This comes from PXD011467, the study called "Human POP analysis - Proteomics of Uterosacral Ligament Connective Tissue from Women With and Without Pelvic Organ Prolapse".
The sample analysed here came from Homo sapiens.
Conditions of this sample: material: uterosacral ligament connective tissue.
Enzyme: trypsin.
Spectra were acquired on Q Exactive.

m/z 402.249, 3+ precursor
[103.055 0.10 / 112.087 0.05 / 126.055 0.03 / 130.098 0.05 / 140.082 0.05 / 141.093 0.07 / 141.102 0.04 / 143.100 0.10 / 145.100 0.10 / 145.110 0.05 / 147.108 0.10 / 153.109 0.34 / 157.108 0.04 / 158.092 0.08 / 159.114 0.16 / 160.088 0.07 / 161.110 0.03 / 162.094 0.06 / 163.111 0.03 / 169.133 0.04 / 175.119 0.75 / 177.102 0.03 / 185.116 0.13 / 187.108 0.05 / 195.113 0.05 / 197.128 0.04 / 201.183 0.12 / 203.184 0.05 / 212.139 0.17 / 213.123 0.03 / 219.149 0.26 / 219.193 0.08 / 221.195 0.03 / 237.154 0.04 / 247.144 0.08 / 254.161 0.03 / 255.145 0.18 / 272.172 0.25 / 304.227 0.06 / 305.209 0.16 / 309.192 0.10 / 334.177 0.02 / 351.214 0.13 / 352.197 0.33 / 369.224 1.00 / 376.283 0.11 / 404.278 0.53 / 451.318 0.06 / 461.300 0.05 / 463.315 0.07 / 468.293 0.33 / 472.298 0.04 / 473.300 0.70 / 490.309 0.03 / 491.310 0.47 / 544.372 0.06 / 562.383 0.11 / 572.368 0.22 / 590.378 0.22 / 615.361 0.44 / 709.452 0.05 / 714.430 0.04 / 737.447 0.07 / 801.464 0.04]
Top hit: [+304.2054]-VSVFVPPR (almost certain, 99%)
Modified residues: an iTRAQ 8-plex tag on the N-terminus
Chemical formula: C50[13C]7H93N14[15N]O13
Theoretical neutral mass: 1203.7282 Da
Explained intensity: 75%
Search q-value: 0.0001
Stretches of unproven order: none
Peak annotations:
  369.224 y3
  175.119 y1
  473.300 b2-18
  404.278 b1
  491.310 b2
  615.361 y5
  352.197 y3-17
  468.293 y4
  219.149 int(VF-28)
  272.172 y2
  590.378 b3
  572.368 b3-18
  255.145 y2-17
  159.114 int(SV-28)
  185.116 y3^2
  351.214 y3-18
  562.383 a3
  376.283 a1
  158.092 y1-17
  247.144 int(VF)
  737.447 b4
  463.315 a2
  112.087 imm. R-17
  187.108 int(SV)
  195.113 int(PP)
  709.452 a4
  801.464 y7
  197.128 int(VP)
  169.133 int(VP-28)
  714.430 y6
  157.108 y1-18
  254.161 y2-18
  334.177 int(SVF)